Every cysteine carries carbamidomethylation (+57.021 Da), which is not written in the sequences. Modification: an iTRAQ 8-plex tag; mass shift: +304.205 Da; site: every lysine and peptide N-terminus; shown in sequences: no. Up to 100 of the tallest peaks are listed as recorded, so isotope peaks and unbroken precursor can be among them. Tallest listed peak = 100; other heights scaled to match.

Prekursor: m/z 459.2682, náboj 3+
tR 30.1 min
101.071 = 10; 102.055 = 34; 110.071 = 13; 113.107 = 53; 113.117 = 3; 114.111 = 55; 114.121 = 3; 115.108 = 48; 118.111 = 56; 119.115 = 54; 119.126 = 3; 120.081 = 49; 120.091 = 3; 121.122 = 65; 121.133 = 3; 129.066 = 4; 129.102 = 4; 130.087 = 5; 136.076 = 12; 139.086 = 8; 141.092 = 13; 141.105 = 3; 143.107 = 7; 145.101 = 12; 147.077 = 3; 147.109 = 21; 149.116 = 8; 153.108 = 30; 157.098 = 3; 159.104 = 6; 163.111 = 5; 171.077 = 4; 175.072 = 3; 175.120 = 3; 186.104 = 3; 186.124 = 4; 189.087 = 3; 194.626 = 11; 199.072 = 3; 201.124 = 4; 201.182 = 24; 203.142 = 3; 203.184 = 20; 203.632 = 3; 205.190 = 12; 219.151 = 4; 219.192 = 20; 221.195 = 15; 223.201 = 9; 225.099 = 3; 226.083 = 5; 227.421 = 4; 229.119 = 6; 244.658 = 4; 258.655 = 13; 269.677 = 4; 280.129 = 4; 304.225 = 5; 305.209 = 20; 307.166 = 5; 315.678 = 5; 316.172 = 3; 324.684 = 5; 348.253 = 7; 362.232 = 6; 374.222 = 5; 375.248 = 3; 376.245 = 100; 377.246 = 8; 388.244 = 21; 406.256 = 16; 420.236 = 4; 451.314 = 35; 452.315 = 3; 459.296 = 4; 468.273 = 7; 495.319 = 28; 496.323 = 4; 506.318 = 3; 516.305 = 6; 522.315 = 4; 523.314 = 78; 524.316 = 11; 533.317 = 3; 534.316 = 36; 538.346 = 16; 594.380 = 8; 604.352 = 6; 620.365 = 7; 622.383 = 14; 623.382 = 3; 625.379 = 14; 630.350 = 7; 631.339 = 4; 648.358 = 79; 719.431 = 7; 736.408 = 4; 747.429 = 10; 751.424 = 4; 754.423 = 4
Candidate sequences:
- AFVESSK (confidence 0.98)
Mass error: -10.2 ppm | Backbone bonds with an ion: 6 of 6 | Residues whose order the peaks leave open: none
Ions assigned: 451.314 is y1 +K; 538.346 is y2 +S; 269.677 is y2^2; 625.379 is y3 +S; 754.423 is y4 +E; 376.245 is b1 +A; 523.314 is b2 +F; 622.383 is b3 +V; 751.424 is b4 +E; 736.408 is y4-18; 348.253 is a1; 495.319 is a2; 594.380 is a3; 102.055 is E immonium; 305.209 is cleaved tag; 113.107 is reporter; 113.117 is reporter; 114.111 is reporter; 114.121 is reporter; 115.108 is reporter; 118.111 is reporter; 119.115 is reporter; 121.122 is reporter; 377.246 is b1 iso1; 452.315 is y1 iso1; 496.323 is a2 iso1; 524.316 is b2 iso1; 623.382 is b3 iso1

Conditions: Biological source: Capra hircus. The sample: strain: Anhui white goat; material: ovary; itraq mix: prepubertal and pubertal ovaries. The proteins had been digested by trypsin. Mass spectrometer used: Q Exactive HF.